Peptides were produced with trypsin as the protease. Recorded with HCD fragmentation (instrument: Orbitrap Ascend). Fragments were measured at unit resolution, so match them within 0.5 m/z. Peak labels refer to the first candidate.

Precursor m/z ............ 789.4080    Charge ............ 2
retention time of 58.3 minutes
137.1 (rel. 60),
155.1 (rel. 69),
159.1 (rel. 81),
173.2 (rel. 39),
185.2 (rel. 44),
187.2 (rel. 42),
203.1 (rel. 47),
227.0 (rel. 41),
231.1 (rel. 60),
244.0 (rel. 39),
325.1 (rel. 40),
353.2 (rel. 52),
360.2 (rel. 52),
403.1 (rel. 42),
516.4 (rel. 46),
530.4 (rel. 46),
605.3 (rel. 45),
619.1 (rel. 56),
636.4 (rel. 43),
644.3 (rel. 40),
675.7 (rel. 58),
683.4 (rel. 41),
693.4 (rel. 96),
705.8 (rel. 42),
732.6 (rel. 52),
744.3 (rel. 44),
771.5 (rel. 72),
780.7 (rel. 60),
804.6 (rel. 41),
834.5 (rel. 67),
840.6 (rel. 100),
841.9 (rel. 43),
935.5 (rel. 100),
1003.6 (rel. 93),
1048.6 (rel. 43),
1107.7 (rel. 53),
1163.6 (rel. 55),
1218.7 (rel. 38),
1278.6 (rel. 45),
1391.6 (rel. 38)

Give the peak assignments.
137.1  y_1-18
155.1  y_1
203.1  a_2
231.1  b_2
360.2  b_3
636.4  y_6
693.4  y_7
780.7  precursor-18(2+)
840.6  y_8
1003.6  y_9
1218.7  y_11

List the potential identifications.
VMETNYFGPVALTK[Label:13C(6)15N(2)]
Confidence: 99%

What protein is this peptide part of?
Dehydrogenase/reductase SDR family member 7B (DHRS7B, Q6IAN0), residues 162 to 175.

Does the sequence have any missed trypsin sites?
The peptide contains none.